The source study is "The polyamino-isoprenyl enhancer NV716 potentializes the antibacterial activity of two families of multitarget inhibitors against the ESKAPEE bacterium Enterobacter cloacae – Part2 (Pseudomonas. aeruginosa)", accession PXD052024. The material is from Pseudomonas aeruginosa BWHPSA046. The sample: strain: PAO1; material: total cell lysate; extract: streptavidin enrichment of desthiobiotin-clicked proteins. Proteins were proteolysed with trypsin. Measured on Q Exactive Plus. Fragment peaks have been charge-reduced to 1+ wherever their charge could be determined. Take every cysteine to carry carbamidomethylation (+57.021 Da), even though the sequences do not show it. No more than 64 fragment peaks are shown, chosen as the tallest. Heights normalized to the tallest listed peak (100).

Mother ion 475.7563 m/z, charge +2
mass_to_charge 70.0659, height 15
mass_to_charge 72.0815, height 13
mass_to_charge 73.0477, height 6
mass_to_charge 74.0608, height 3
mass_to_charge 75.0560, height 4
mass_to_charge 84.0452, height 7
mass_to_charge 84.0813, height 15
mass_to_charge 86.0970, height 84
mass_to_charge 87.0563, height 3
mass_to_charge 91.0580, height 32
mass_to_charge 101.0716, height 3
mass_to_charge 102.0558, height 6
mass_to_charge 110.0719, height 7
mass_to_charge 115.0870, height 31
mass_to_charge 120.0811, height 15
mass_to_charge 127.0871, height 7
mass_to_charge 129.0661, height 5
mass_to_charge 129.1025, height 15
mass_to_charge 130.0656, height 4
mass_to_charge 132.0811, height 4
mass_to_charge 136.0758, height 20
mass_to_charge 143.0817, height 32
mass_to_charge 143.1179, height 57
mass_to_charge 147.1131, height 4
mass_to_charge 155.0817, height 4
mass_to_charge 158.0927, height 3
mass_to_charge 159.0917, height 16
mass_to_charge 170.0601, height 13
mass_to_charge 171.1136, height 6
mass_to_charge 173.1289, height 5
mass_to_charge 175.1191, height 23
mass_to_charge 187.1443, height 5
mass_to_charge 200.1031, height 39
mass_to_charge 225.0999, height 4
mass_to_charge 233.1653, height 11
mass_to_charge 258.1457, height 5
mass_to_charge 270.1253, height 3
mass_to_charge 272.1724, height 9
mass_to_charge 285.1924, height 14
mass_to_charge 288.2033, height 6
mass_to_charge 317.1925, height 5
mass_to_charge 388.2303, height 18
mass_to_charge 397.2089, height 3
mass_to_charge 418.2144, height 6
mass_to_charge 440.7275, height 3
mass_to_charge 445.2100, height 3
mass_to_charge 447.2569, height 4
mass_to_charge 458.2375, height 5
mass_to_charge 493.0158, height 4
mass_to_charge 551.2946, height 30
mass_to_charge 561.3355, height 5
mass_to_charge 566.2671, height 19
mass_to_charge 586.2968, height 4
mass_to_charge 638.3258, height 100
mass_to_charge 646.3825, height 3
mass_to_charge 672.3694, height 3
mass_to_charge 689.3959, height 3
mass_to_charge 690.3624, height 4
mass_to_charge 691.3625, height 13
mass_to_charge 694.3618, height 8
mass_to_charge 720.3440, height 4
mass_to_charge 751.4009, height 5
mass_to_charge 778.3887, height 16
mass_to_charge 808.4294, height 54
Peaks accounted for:
- y1 +R, 175.1191
- y3 +AA, 317.1925
- y4 +A, 388.2303
- y5 +Y, 551.2946
- y6 +S, 638.3258
- y8 +GL, 808.4294
- b2 +AA, 143.0817
- b3 +G, 200.1031
- y1-NH3, 158.0927
- a2, 115.0870
- internal-AG-CO, 101.0716
- internal-AG, 129.0661
- internal-GL-CO, 143.1179
- internal-GL, 171.1136
- internal-GLS, 258.1457
- immonium L/I, 86.0970
- immonium Y, 136.0758
Best hit: AAGLSYAAAR - 99%
PTMs: none
Elemental formula: C41H67N13O13
Calculated monoisotopic mass: 949.4981 Da
Matched intensity: 58%
Cleavages seen: 7 of 9
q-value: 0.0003
Protein match: Glycine--tRNA ligase beta subunit (glyS, Q9I7B8)
Protein positions: 37-46
Taxon: Pseudomonas aeruginosa
Measured neutral mass: 949.498 Da